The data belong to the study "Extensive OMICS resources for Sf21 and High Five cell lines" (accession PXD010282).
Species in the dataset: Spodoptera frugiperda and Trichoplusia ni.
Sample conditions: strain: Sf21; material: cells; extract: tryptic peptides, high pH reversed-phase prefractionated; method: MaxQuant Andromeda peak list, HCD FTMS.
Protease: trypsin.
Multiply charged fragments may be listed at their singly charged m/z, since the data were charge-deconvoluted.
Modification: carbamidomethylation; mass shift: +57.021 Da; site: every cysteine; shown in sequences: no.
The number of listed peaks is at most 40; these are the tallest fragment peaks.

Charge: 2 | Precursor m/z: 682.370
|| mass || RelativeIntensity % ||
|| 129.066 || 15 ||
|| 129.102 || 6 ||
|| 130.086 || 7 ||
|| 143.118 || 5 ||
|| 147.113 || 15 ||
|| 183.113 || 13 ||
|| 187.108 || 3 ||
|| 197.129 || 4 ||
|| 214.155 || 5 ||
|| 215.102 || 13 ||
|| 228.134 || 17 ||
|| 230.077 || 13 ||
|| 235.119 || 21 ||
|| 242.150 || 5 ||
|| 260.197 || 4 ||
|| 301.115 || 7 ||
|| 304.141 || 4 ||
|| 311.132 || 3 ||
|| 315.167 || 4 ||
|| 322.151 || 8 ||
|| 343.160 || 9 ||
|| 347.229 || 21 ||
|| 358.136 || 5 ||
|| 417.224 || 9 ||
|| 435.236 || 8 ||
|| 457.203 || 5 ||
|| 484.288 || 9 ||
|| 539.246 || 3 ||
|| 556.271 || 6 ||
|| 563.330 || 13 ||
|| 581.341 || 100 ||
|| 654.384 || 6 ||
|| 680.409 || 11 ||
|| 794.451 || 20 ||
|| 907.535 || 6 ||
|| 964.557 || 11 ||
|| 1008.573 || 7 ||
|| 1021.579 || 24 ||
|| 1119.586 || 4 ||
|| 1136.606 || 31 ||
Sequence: GAVDGGLNVPHSIK
Confidence in the match: 99%
Competing matches: none
Modified residues: none
Calculated monoisotopic mass: 1362.7256 Da
Bonds covered: 12 of 13
Observed mass: 1362.725 Da
Stretches of unproven order: G1-A2
Marked peaks: y1 147.113, y2 260.197, y3 347.229, y4 484.288, y5 581.341, y6 680.409, y7 794.451, y8 907.535, y9 964.557, y10 1021.579, y11 1136.606, b2 129.066, b3 228.134, b4 343.160, b6 457.203, y1-H2O 129.102, y1-NH3 130.086, y5-H2O 563.330, y11-NH3 1119.586, a4 315.167, internal-VD-CO 187.108, internal-VP 197.129, internal-VD 215.102, internal-DGG 230.077, internal-PH 235.119, internal-PHS-H2O 304.141, internal-PHS 322.151, internal-PHSI 435.236